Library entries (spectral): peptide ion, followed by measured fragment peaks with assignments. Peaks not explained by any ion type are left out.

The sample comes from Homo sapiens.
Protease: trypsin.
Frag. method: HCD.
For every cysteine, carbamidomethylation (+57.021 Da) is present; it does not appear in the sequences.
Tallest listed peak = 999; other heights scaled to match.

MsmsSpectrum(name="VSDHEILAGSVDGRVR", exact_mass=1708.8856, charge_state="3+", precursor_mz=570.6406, mz=np.array([110.073, 159.115, 175.121, 187.110, 244.162, 253.096, 267.112, 340.129, 382.141, 411.204, 439.200, 458.758, 469.172, 470.266, 487.318, 508.609, 515.300, 537.620, 564.640, 568.243, 636.366, 681.329, 704.896, 762.410, 794.415, 805.926]), intensity=np.array([281, 146, 259, 138, 591, 148, 121, 100, 106, 170, 160, 253, 178, 787, 143, 363, 424, 860, 310, 409, 999, 429, 356, 331, 189, 334]), assignment=["H immonium", "a(2)", "y(1)", "b(2)", "y(4)(2+)", "DH internal", "HE internal", "SDH internal", "DHE internal", "a(4)", "b(4)", "y(9)(2+)", "SDHE internal", "y(13)(3+)", "y(4)", "y(14)(3+)", "y(10)(2+)", "y(15)(3+)", "p-H2O(3+)", "b(5)", "y(12)(2+)", "b(6)", "y(13)(2+)", "y(14)(2+)", "b(7)", "y(15)(2+)"])
Certainty: high, 99%

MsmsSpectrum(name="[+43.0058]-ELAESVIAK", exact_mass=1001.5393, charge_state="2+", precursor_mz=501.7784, mz=np.array([102.056, 129.103, 130.087, 145.061, 147.114, 157.134, 173.056, 185.129, 200.140, 201.088, 218.151, 270.110, 286.141, 288.120, 298.141, 300.193, 314.173, 316.152, 331.236, 357.178, 387.189, 430.305, 517.337, 628.371, 646.380, 717.418, 830.503]), intensity=np.array([409, 156, 74, 401, 169, 62, 999, 72, 46, 85, 266, 87, 256, 100, 110, 59, 42, 82, 264, 56, 131, 59, 217, 76, 327, 490, 183]), assignment=["E immonium", "y(1)-H2O", "y(1)-NH3", "a(1)", "y(1)", "LA-CO internal", "b(1)", "LA internal", "y(2)-H2O", "AE internal", "y(2)", "AES-H2O internal", "b(2)", "AES internal", "ESV-H2O internal", "SVI internal", "LAE internal", "ESV internal", "y(3)", "b(3)", "AESV internal", "y(4)", "y(5)", "y(6)-H2O", "y(6)", "y(7)", "y(8)"])
Certainty: high, 99%

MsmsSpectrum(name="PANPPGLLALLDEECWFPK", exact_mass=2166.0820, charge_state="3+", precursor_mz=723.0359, mz=np.array([157.133, 159.091, 169.097, 171.112, 185.128, 244.165, 283.139, 391.234, 630.323, 647.350, 737.337, 743.410, 760.432, 814.444, 831.475, 866.378, 944.548, 995.425, 1110.455, 1223.538]), intensity=np.array([196, 632, 163, 151, 274, 999, 176, 421, 379, 493, 160, 172, 458, 189, 721, 160, 264, 190, 698, 323]), assignment=["LA-CO internal", "W immonium", "b(2)", "GL internal", "LA internal", "y(2)", "b(3)", "y(3)", "b(7)-NH3", "b(7)", "y(5)", "b(8)-NH3", "b(8)", "b(9)-NH3", "b(9)", "y(6)", "b(10)", "y(7)", "y(8)", "y(9)"])
Certainty: high, 99%

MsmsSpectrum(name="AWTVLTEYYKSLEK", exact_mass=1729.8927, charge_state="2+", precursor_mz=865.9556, mz=np.array([129.103, 147.113, 159.092, 173.129, 201.124, 230.130, 258.124, 276.157, 314.207, 341.162, 359.172, 440.230, 458.242, 476.273, 553.315, 604.371, 637.340, 686.877, 737.400, 767.431, 856.951, 857.450, 930.494, 1059.536, 1142.581, 1160.586, 1273.672, 1372.748, 1473.786]), intensity=np.array([171, 164, 117, 181, 163, 369, 814, 119, 96, 683, 674, 638, 171, 300, 111, 149, 180, 100, 263, 223, 117, 155, 383, 326, 95, 999, 801, 239, 340]), assignment=["y(1)-H2O", "y(1)", "W immonium", "TV-CO internal", "TV internal", "a(2)", "b(2)", "y(2)", "TVL internal", "b(3)-H2O", "b(3)", "b(4)-H2O", "b(4)", "y(4)", "b(5)-H2O", "y(5)", "y(10)(2+)", "y(11)(2+)", "y(12)(2+)", "y(6)", "p-H2O(2+)", "p-NH3(2+)", "y(7)", "y(8)", "y(9)-H2O", "y(9)", "y(10)", "y(11)", "y(12)"])
Certainty: high, 99%